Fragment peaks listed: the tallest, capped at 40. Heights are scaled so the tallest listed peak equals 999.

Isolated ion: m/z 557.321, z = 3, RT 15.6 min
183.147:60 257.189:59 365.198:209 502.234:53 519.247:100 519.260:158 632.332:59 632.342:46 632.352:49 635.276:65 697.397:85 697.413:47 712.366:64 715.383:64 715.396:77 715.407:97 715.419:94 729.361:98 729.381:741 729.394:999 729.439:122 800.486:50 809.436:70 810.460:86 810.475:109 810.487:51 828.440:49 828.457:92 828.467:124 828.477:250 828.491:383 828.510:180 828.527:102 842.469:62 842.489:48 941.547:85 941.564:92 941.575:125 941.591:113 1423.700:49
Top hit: SPKITTSLLPINNGSK
Match probability: 90%
Other possibilities: nothing close
Modified residues: none; Elemental formula: C73H128N20O24; Intensity explained: 39%; Source protein: Sorting nexin-1 (SNX1, Q13596); Species: Homo sapiens; Measured neutral mass: 1668.941 Da
Peak identities: 365.198 is y7++; 519.247 is y5; 632.332 is y6; 697.397 is b7-H2O; 712.366 is y7-NH3; 715.396 is b7; 729.394 is y7; 800.486 is a8; 810.475 is b8-H2O; 828.477 is b8; 842.469 is y8; 941.564 is b9

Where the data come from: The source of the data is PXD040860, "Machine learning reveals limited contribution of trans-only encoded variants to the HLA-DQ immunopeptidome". Sample organism: Homo sapiens. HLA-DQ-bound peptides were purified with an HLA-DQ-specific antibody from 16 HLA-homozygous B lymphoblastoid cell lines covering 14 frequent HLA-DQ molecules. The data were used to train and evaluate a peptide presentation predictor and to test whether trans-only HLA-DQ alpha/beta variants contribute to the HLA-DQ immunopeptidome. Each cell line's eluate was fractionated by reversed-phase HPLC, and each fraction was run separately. Experimental condition: run type: fraction series; strain: IHW09060; material: HLA-homozygous B lymphoblastoid cells; medium: RPMI with 15% fetal bovine serum and sodium pyruvate; extract: HLA-DQ-bound peptides (SPVL3 antibody affinity eluate); fraction: RP-HPLC fraction 20. Digestion protocol: none (no protease). What were the spectra measured on? TripleTOF 5600.